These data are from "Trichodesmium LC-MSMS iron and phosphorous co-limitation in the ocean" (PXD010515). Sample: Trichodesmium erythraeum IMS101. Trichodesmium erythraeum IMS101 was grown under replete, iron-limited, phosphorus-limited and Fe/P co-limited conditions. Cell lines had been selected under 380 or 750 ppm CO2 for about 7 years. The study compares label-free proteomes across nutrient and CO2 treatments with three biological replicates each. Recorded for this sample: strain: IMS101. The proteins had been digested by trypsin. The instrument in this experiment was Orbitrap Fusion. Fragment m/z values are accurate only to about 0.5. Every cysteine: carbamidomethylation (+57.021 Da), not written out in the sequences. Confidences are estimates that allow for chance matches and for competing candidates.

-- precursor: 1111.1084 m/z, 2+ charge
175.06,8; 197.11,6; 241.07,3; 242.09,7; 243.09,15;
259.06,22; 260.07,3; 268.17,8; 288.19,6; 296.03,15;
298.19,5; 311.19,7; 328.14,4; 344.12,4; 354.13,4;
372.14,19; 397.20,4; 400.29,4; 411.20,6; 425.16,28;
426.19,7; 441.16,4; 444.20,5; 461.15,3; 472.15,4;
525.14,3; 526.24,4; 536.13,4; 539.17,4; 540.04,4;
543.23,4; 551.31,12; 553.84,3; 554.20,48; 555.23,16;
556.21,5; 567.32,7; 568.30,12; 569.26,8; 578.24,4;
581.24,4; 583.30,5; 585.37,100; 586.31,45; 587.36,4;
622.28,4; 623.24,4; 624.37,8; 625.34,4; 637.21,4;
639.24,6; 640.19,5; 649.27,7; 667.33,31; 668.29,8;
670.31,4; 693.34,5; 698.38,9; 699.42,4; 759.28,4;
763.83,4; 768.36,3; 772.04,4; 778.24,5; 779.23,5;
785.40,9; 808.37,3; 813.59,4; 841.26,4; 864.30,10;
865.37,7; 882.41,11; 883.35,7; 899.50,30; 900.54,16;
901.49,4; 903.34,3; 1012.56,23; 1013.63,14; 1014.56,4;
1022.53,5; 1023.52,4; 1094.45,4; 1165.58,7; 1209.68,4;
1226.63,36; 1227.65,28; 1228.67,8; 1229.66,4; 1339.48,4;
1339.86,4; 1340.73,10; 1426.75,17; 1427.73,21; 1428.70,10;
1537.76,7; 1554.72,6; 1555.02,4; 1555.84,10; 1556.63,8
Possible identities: {"[Gln->pyro-Glu]-QALEEIQSLDVINSIPSILR": "99%"}
Modifications: cyclisation to pyroglutamate on the N-terminus
Elemental formula: C98H165N25O33
Precursor mass error: +0.9 ppm
Protein's organism: Trichodesmium erythraeum
Observed mass: 2220.202 Da
Residues the ladder does not order: Q1-L3, D10-V11, P16-I18
Peak annotations: y1 at 175.06 | a3 at 268.17 | y2 at 288.19 | b3 at 296.03 | a4 at 397.20 | b4 at 425.16 | b4 iso1 at 426.19 | a5 at 526.24 | b5-H2O at 536.13 | b5 at 554.20 | b5 iso1 at 555.23 | y5-H2O at 567.32 | y5-NH3 at 568.30 | y5 at 585.37 | y5 iso1 at 586.31 | a6 at 639.24 | b6-H2O at 649.27 | b6 at 667.33 | b6 iso1 at 668.29 | y12++ at 670.31 | y6 at 698.38 | y6 iso1 at 699.42 | b7-NH3 at 778.24 | y7 at 785.40 | b8-H2O at 864.30 | b8 at 882.41 | b8 iso1 at 883.35 | y8 at 899.50 | y8 iso1 at 900.54 | y9 at 1012.56 | y9 iso1 at 1013.63 | y11 at 1226.63 | y11 iso1 at 1227.65 | y12 at 1339.86 | y13 at 1426.75 | y14-NH3 at 1537.76